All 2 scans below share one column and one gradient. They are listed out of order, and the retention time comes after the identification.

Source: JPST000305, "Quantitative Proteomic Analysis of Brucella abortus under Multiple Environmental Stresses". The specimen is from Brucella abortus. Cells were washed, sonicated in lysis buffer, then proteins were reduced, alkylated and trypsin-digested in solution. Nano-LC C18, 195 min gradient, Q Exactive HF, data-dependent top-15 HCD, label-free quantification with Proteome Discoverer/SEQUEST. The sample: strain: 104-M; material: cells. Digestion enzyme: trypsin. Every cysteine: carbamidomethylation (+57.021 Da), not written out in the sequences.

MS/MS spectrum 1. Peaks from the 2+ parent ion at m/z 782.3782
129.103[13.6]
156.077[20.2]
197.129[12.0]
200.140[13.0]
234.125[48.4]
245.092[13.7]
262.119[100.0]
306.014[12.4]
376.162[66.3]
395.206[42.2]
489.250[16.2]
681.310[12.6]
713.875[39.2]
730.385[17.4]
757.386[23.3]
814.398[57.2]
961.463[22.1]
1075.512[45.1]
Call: NFNINFGPQHPAAH
ID confidence: 0.99
Peak assignments: y1 at 156.08, a2 at 234.13, b2-NH3 at 245.09, b2 at 262.12, b3 at 376.16, y4 at 395.21, b4 at 489.25, y7 at 757.39, y8 at 814.40, y9 at 961.46, y10 at 1075.51
RT: 46.0 min

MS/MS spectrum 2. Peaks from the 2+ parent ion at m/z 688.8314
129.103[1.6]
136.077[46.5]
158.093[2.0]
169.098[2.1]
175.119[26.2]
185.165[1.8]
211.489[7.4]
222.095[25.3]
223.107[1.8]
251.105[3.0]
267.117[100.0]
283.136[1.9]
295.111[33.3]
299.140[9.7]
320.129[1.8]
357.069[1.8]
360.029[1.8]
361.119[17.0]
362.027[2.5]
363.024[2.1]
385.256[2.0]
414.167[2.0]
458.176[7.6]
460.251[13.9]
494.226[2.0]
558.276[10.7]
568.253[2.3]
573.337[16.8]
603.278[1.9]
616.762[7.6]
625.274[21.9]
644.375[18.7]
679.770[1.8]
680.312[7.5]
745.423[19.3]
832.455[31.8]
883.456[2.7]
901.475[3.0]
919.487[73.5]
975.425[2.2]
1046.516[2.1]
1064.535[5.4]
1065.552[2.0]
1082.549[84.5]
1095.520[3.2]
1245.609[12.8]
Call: MYYSSTALVADR
ID confidence: 0.99
Peak assignments: Imm-Y at 136.08, y1-NH3 at 158.09, y1 at 175.12, internal YS-CO at 223.11, internal YS at 251.11, a2 at 267.12, b2 at 295.11, internal YYS at 414.17, b3 at 458.18, y4 at 460.25, y5 at 573.34, y6 at 644.38, parent-NH3(2+) at 680.31, y7 at 745.42, y8 at 832.46, y9-H2O at 901.48, y9 at 919.49, y10-H2O at 1064.54, y10 at 1082.55, y11 at 1245.61
RT: 43.5 min